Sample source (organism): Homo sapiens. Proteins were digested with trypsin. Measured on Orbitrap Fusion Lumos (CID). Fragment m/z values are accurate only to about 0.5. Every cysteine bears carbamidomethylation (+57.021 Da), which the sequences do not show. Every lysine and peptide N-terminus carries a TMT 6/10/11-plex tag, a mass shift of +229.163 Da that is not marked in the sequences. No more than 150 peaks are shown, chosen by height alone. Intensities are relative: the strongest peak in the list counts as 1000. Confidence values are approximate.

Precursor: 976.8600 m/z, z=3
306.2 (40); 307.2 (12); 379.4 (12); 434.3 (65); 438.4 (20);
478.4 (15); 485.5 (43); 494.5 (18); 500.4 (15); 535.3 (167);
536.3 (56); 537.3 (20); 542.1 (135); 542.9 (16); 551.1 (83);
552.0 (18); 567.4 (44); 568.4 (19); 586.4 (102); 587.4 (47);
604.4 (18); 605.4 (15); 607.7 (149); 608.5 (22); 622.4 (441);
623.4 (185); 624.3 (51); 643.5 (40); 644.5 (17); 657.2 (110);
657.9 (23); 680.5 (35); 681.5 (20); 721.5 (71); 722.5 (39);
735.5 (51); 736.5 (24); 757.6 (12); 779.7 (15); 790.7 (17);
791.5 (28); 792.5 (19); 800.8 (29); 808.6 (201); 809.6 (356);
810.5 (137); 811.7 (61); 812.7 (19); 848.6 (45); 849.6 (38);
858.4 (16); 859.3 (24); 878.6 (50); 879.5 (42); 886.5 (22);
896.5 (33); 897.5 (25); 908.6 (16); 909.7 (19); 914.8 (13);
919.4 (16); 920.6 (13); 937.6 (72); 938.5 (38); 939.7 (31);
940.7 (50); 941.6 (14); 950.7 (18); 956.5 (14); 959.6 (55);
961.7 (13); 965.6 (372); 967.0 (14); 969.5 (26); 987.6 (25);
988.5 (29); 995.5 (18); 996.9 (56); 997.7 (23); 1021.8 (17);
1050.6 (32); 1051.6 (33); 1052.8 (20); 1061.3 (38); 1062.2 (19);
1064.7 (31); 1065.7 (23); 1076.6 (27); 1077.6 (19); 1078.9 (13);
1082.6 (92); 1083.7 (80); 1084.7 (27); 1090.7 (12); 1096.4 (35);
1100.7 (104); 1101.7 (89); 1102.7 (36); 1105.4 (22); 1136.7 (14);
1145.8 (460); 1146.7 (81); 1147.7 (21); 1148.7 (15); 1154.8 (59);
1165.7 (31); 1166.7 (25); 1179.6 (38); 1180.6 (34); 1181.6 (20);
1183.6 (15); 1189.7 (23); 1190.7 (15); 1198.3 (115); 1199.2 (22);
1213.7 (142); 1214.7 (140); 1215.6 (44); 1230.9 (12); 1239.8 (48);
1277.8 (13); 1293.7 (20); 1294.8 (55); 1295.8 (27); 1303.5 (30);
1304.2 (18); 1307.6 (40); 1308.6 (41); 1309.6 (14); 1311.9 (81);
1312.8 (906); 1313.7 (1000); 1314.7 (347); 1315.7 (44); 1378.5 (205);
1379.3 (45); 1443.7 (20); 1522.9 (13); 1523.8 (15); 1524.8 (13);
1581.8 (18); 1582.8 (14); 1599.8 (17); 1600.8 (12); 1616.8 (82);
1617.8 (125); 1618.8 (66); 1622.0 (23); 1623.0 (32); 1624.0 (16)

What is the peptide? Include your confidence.
1. NWINETILVPLVQEIESVSTQMR - 99%

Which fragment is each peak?
306.2 [y2], 434.3 [y3], 535.3 [y4], 536.3 [y4 M+1], 551.1 [b7(2+)], 607.7 [b8(2+)], 622.4 [y5], 623.4 [y5 M+1], 643.5 [b3], 644.5 [b3 M+1], 657.2 [b9(2+)], 721.5 [y6], 722.5 [y6 M+1], 808.6 [y7], 886.5 [b5], 937.6 [y8], 938.5 [y8 M+1], 987.6 [b6], 1050.6 [y9], 1082.6 [b7-H2O], 1100.7 [b7], 1101.7 [b7 M+1], 1179.6 [y10], 1180.6 [y10 M+1], 1213.7 [b8], 1294.8 [b9-H2O], 1307.6 [y11], 1308.6 [y11 M+1], 1312.8 [b9], 1616.8 [y14], 1622.0 [b12]